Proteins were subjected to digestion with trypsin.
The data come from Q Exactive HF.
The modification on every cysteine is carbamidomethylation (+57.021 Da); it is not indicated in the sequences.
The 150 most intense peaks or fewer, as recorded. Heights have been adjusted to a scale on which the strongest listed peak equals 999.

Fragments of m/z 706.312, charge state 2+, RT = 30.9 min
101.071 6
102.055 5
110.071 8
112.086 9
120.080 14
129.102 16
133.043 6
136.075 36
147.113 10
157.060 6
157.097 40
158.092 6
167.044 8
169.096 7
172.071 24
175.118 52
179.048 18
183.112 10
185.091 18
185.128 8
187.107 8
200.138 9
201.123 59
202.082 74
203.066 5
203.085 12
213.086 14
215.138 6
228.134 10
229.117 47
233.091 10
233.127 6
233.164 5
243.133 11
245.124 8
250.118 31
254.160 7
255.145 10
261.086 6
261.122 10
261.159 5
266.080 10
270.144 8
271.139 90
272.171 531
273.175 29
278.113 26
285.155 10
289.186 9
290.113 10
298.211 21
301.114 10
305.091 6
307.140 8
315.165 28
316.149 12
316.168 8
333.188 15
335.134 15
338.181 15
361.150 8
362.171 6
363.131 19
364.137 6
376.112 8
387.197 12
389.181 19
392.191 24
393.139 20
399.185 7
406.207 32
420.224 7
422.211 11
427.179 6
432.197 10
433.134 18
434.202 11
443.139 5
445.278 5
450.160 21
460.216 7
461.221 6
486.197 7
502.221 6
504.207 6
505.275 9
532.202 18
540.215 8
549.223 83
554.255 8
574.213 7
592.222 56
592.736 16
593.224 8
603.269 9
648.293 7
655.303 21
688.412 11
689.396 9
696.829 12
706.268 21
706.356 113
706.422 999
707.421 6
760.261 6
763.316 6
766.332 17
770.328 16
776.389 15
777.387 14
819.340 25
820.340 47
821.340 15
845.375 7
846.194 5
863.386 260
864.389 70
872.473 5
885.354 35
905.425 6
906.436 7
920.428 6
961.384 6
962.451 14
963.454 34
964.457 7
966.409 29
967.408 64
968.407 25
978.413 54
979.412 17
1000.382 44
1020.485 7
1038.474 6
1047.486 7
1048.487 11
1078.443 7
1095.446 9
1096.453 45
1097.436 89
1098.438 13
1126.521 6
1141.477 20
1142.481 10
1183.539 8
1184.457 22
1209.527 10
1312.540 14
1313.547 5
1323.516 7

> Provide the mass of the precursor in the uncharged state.
By the relation M = (m/z − 1.00728) × 2, M is 1410.609 Da.

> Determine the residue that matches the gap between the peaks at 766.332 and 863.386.
The observed gap, 97.054, agrees with the residue mass of proline (P), 97.053.

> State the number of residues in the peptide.
12 residues.

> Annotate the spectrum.
* 175.118 = y1
* 272.171 = y2
* 387.197 = y3
* 502.221 = y4
* 603.269 = y5
* 766.332 = y6
* 863.386 = y7
* 432.197 = y7++
* 978.413 = y8
* 1141.477 = y9
* 1312.540 = y11
* 157.097 = b2
* 271.139 = b3
* 434.202 = b4
* 549.223 = b5
* 158.092 = y1-NH3
* 254.160 = y2-H2O
* 255.145 = y2-NH3
* 845.375 = y7-H2O
* 961.384 = y8-NH3
* 532.202 = b5-NH3
* 129.102 = a2
* 406.207 = a4
* 172.071 = internal-GN
* 185.091 = internal-DP-CO
* 213.086 = internal-DP
* 233.127 = internal-PY-CO
* 250.118 = internal-NY-CO
* 261.122 = internal-PY
* 278.113 = internal-NY
* 335.134 = internal-GNY
* 362.171 = internal-PYT
* 393.139 = internal-NYD
* 450.160 = internal-GNYD
* 592.222 = internal-PYTDD
* 112.086 = R-NH3 immonium
* 136.075 = Y immonium
* 273.175 = y2 isotope
* 593.224 = internal-PYTDD isotope
* 864.389 = y7 isotope
* 979.412 = y8 isotope
* 1142.481 = y9 isotope
* 1313.547 = y11 isotope

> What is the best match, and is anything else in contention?
* VGNYDPYTDDPR [almost certain]

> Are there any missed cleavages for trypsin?
No.